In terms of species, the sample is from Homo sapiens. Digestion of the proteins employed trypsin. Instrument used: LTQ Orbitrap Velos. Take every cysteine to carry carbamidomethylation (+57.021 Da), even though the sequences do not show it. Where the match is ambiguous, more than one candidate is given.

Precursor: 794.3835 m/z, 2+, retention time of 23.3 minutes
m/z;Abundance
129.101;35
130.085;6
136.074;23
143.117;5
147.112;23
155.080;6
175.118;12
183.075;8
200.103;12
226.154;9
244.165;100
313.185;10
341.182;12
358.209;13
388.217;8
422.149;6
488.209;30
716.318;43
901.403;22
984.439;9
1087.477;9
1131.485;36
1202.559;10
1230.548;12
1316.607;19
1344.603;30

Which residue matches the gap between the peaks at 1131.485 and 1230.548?
The two peaks differ by 99.063; this matches valine (V), residue mass 99.068.

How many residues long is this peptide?
Peptide length = 14 residues.

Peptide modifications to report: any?
No, none to report.

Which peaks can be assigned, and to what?
244.165 → y2
716.318 → b6
1131.485 → b10
129.101 → y1-H2O
1344.603 → b12
488.209 → b4
147.112 → y1
901.403 → b8
1316.607 → a12
358.209 → y3
341.182 → y3-NH3
1230.548 → b11
1202.559 → a11
226.154 → y2-H2O
984.439 → b9-H2O
130.085 → y1-NH3

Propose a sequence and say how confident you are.
RSEDLDNATEVNPK
Estimated probability: 0.98